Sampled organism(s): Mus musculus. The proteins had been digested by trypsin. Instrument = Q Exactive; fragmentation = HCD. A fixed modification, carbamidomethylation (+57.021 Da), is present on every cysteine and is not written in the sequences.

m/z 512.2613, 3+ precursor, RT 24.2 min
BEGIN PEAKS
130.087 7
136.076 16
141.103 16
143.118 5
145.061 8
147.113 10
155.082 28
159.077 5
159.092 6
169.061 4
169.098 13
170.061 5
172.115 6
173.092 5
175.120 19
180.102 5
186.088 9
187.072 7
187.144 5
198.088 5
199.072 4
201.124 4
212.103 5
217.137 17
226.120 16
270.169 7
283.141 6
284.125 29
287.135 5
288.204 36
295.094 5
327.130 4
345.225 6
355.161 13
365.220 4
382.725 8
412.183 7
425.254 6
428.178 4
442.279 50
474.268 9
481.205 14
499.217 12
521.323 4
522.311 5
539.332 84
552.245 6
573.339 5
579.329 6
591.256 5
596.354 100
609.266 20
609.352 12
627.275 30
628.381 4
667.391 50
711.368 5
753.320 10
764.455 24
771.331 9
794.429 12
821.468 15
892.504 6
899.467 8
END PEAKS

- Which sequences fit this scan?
  #1 GSPGEAGSAGPAGPPGLR, probability 0.99

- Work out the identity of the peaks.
  596.354 is y6 | 539.332 is y5 | 667.391 is y7 | 442.279 is y4 | 288.204 is y2 | 284.125 is internal PGE | 155.082 is internal PG | 175.120 is y1 | 226.120 is internal AGP | 141.103 is internal PA-CO | 821.468 is y9 | 481.205 is b6-H2O | 169.098 is internal PA | 355.161 is internal PGEA | 499.217 is b6 | 753.320 is b10-H2O | 771.331 is b10 | 145.061 is b2 | 382.725 is y8 2+ | 187.072 is internal GE | 270.169 is y5 2+ | 412.183 is internal PGEAG | 283.141 is internal GPAG | 579.329 is y6-NH3 | 892.504 is y10 | 345.225 is y3 | 425.254 is y4-NH3 | 287.135 is internal AGSA | 159.077 is internal SA | 522.311 is y5-NH3 | 365.220 is internal PPGL | 428.178 is b5 | 169.061 is internal GE-H2O